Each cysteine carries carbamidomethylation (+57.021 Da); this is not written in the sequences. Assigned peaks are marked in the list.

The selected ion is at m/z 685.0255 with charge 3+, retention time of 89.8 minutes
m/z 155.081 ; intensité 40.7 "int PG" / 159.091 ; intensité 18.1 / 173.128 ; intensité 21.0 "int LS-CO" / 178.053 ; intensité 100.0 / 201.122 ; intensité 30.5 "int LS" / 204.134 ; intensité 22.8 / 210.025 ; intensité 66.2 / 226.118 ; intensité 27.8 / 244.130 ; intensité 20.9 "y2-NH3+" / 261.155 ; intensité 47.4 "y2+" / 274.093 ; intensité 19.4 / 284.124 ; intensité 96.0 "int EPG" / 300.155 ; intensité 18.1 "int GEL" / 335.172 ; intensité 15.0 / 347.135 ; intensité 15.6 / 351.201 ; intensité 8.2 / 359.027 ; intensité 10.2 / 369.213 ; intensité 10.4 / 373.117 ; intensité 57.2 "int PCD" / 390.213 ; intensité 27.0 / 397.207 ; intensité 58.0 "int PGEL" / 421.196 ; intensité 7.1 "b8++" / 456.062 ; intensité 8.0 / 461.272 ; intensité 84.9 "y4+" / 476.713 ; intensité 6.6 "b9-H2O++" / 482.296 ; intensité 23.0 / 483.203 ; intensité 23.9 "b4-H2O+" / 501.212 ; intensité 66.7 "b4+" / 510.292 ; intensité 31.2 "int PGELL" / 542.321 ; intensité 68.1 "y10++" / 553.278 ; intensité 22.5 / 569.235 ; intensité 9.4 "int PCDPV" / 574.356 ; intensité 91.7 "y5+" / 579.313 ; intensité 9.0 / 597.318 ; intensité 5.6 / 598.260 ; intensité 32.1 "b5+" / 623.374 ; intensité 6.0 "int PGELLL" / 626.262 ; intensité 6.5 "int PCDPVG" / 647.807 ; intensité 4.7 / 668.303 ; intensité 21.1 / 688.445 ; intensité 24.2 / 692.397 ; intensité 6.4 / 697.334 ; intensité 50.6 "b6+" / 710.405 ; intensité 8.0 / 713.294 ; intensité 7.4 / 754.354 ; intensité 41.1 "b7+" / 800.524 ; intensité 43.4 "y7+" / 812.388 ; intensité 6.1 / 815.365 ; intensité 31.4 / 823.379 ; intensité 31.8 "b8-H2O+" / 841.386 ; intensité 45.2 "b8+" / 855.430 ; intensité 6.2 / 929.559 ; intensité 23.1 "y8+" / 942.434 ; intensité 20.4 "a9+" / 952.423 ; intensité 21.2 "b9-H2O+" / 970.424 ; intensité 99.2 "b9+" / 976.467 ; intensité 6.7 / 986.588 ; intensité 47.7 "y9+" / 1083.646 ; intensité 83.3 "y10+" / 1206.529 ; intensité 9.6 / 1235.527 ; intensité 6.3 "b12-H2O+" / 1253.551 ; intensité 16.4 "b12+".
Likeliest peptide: KPCDPVGSEPGELLLSLNK
Assignment confidence: 0.99
Modifications: only the fixed ones; Monoisotopic mass: 2052.0561 Da; Matched intensity: 71%; Backbone bonds with an ion: 12 of 18; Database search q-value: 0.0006; From protein: Transcobalamin-2 (TCO2, C0H8M3)

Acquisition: Organism(s): Salmo salar. Sample conditions: material: blood plasma. The protein sample was treated with trypsin for digestion. Instrument of acquisition: Q Exactive.